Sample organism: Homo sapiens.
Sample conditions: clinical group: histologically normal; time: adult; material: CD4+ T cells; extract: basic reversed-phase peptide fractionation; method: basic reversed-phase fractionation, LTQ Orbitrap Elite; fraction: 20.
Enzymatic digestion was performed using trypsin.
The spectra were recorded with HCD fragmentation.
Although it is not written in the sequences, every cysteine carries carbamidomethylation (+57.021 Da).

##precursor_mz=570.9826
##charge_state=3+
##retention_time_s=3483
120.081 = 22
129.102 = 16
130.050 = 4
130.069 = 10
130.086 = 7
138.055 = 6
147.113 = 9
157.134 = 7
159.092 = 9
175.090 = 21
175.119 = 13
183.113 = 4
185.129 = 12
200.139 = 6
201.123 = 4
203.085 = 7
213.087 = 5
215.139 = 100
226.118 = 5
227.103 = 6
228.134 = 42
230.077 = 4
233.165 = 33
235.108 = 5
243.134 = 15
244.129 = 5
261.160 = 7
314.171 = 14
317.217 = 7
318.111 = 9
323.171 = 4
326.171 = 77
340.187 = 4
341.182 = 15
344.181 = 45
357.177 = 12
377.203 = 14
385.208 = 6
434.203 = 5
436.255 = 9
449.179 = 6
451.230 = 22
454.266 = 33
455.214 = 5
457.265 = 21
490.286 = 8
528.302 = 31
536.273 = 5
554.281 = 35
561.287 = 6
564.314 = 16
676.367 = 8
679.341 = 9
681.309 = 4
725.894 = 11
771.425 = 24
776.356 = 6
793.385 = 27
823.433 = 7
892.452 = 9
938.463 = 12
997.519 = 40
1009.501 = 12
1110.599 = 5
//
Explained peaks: 997.519 (y9) | 233.165 (a2) | 771.425 (y7) | 120.081 (immonium F) | 129.102 (y1-H2O) | 725.894 (y13++) | 147.113 (y1) | 261.160 (b2) | 130.086 (y1-NH3) | 317.217 (y3) | 561.287 (y5) | 1110.599 (y10)
Match: LFPDKLPEPLEDGLK [0.99]
Chemical formula: C80H127N17O24
Calculated monoisotopic mass: 1709.9240 Da
Error: +1.2 ppm
Explained intensity: 19%
Bonds covered: 7 of 14
Organism: Homo sapiens
Neutral mass: 1709.926 Da
Residues the ladder does not order: L1-F2, P3-K5, P7-E8, P9-L10, E11-D12, G13-L14